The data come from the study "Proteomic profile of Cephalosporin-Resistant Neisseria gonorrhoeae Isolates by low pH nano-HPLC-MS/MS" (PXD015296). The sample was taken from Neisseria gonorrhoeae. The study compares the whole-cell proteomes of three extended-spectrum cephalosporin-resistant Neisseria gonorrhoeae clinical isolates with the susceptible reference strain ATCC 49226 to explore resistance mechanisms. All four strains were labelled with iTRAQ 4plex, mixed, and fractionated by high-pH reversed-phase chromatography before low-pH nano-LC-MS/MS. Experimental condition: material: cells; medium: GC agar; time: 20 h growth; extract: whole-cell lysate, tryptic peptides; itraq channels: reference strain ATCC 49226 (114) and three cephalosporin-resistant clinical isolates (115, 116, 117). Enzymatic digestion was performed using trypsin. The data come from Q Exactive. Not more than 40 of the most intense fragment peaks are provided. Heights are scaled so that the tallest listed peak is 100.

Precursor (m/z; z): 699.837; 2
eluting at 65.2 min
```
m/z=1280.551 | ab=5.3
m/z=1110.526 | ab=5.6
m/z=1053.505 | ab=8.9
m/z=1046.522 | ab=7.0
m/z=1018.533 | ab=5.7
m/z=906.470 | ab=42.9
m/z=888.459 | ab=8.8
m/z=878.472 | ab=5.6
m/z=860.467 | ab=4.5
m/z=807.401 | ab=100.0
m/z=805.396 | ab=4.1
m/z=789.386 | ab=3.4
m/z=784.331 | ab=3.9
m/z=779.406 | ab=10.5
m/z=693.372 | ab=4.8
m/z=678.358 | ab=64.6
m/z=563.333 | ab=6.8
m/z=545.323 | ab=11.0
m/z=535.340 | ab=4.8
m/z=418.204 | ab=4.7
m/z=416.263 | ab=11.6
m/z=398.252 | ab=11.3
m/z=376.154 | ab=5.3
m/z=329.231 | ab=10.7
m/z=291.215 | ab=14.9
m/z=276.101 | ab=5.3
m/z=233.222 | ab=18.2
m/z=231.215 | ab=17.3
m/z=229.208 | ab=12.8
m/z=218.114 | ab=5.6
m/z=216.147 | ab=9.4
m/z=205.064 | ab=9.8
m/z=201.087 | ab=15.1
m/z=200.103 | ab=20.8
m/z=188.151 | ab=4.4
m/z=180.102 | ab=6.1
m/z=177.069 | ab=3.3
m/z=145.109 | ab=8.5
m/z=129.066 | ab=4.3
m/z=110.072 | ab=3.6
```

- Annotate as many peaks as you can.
  218.11 is y2 | 216.15 is b1 | 329.23 is b2 | 416.26 is b3 | 563.33 is b4 | 678.36 is b5 | 807.40 is b6 | 906.47 is b7 | 1053.51 is b8 | 1110.53 is b9 | 200.10 is y2-H2O | 201.09 is y2-NH3 | 398.25 is b3-H2O | 545.32 is b4-H2O | 789.39 is b6-H2O | 888.46 is b7-H2O | 1046.52 is b9-CH4SO | 188.15 is a1 | 779.41 is a6 | 878.47 is a7 | 129.07 is int GA | 177.07 is int M[Oxidation]G-CO | 205.06 is int M[Oxidation]G | 276.10 is int M[Oxidation]GA | 376.15 is int EVM[Oxidation] | 145.11 is cleaved tag

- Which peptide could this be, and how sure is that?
  [iTRAQ4plex]-ALSFDEVM[Oxidation]GAQA
Estimated confidence: confident
Alternatives: none found

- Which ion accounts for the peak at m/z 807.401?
  It is b6 at m/z 807.401: the first 6 residues (ALSFDE), charge 1+.